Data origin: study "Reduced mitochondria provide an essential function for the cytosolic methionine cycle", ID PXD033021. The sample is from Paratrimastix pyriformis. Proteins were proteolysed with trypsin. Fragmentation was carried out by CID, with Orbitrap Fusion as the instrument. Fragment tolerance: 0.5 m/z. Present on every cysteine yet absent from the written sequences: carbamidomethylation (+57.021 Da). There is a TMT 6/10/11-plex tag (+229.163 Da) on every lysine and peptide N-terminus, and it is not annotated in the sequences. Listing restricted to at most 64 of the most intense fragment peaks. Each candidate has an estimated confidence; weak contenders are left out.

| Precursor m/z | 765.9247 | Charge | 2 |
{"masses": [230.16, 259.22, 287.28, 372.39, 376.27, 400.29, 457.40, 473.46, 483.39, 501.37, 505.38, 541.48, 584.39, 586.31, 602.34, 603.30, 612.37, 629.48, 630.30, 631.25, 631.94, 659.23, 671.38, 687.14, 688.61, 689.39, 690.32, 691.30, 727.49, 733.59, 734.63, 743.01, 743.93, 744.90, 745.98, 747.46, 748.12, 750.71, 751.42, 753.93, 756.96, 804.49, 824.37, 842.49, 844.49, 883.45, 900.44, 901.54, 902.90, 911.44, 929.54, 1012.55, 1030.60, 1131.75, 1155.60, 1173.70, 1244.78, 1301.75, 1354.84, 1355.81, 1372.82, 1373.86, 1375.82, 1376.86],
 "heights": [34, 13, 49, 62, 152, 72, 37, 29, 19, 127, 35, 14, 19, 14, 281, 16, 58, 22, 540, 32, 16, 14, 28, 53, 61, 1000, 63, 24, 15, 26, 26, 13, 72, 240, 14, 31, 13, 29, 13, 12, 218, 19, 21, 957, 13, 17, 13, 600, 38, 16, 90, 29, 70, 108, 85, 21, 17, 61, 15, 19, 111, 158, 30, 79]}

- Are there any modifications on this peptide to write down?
  No, none.

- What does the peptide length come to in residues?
  10 residues long.

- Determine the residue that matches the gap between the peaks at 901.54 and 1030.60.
  With a residue mass of 129.04, glutamate (E) matches the gap of 129.06.

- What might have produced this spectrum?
  GLTEPDSPEK (very high)

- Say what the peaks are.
  - 376.27: y1
- 505.38: y2
- 602.34: y3
- 689.39: y4
- 901.54: y6
- 1030.60: y7
- 1131.75: y8
- 287.28: b1
- 400.29: b2
- 501.37: b3
- 630.30: b4
- 727.49: b5
- 842.49: b6
- 929.54: b7
- 1155.60: b9
- 671.38: y4-H2O
- 1012.55: y7-H2O
- 483.39: b3-H2O
- 612.37: b4-H2O
- 824.37: b6-H2O
- 259.22: a1
- 372.39: a2
- 473.46: a3
- 756.96: prec-H2O 2+
- 603.30: y3 iso1
- 631.25: b4 iso1
- 690.32: y4 iso1